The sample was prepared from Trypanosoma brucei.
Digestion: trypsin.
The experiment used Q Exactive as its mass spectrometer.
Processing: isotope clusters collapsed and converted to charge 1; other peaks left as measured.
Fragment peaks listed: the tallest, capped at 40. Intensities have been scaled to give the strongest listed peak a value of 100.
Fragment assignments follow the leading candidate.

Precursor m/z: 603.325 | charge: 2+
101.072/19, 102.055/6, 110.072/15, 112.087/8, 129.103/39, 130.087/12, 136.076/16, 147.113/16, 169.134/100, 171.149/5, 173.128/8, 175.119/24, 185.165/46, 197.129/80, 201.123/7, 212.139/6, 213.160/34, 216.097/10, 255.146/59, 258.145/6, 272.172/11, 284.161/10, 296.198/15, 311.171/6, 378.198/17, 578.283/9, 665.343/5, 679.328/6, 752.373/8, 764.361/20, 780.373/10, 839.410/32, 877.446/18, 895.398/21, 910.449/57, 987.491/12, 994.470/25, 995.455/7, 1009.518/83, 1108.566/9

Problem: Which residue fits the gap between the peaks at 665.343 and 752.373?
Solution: The two peaks differ by 87.030; this matches serine (S), residue mass 87.032.

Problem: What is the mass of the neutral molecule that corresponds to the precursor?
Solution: Applying (m/z − 1.00728) × 2 yields 1204.635 Da.

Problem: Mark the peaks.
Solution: {"y1 +K": 147.113, "y4 +GSS": 378.198, "y7 +SSI": 665.343, "y8 +S": 752.373, "y9 +S": 839.410, "y10 +A": 910.449, "y11 +V": 1009.518, "b2 +PV": 197.129, "b3 +V": 296.198, "y1-H2O": 129.103, "y1-NH3": 130.087, "a2": 169.134, "int(SI-CO)": 173.128, "int(SI)": 201.123, "int(VAS)": 258.145}

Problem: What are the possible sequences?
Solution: PVVASSSSIGSSK, 0.99

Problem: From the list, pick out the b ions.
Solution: b2 and b3.